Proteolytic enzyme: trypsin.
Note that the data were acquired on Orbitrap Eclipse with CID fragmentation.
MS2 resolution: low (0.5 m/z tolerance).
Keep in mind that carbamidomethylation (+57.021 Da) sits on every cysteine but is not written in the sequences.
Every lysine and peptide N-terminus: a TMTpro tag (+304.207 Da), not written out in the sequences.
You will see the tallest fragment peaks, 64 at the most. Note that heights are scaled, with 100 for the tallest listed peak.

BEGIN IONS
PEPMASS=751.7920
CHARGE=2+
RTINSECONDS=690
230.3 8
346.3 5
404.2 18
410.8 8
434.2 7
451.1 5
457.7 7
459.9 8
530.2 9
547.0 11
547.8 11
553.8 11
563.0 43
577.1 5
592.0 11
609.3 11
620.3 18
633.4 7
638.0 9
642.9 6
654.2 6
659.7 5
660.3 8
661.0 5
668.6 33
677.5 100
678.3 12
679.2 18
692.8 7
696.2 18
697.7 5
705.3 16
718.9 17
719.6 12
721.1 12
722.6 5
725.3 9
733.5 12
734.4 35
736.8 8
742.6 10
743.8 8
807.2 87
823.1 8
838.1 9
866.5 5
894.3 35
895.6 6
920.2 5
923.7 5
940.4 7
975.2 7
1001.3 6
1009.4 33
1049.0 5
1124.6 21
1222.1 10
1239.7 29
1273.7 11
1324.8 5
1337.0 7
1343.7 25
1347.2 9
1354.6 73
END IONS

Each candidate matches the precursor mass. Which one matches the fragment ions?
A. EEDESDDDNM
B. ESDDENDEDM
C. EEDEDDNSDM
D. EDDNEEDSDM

A
Tally of matched b and y ions: 11 for A, 1 for B, 6 for C and 2 for D.

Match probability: 99%
Fragment annotation:
| m/z | ion |
|---|---|
| 609.3 | y(5) |
| 696.2 | y(6) |
| 940.4 | y(8) |
| 434.2 | b(1) |
| 563.0 | b(2) |
| 807.2 | b(4) |
| 894.3 | b(5) |
| 1009.4 | b(6) |
| 1124.6 | b(7) |
| 679.2 | y(6)-NH3 |
| 660.3 | b(3)-H2O |
| 866.5 | a(5) |
| 742.6 | p-H2O^2 |